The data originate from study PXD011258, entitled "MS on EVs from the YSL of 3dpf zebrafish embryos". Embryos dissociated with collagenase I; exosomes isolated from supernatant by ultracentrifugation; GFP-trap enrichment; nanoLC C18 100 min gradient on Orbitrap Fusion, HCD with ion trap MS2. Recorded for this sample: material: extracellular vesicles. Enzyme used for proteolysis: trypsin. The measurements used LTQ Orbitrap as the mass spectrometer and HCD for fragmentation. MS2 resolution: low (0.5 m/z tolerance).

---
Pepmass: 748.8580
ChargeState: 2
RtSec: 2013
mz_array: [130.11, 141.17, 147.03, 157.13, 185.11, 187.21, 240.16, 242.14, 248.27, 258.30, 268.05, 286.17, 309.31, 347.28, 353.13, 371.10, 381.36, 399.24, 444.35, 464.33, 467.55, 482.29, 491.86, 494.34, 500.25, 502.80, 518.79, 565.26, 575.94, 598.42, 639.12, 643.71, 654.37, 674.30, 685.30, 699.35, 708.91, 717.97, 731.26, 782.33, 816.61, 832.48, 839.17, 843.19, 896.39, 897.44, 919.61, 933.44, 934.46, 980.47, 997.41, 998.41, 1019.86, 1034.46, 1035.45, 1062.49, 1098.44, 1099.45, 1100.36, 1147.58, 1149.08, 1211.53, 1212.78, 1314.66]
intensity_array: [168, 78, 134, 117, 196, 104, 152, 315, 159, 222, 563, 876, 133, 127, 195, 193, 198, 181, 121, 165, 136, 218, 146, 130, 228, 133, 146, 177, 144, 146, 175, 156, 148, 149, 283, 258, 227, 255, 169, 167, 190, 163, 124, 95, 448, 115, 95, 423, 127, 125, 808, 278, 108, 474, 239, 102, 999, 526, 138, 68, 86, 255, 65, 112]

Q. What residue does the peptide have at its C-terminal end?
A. K (lysine).

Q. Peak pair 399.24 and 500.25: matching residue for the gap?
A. The observed gap, 101.01, agrees with the residue mass of threonine (T), 101.05.

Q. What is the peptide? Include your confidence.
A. (+26.02)-TGTLTTNQM(+15.99)C(+57.02)VTK
Certainty: very likely
Alternative assignments: -

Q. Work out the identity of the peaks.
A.
1098.44 y9
286.17 b3
997.41 y8
268.05 b3-H2O
1099.45 y9+i
896.39 y7
685.30 y12²⁺
998.41 y8+i
1211.53 y10
500.25 b5
482.29 b5-H2O
185.11 b2
399.24 b4
130.11 y1-NH3
782.33 y6
248.27 y2
654.37 y5
147.03 y1
347.28 y3
157.13 a2
897.44 y7+i

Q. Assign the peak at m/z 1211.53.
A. The identity of the m/z 1211.53 peak is y10: the last 10 residues (LTTNQMCVTK), charge 1+.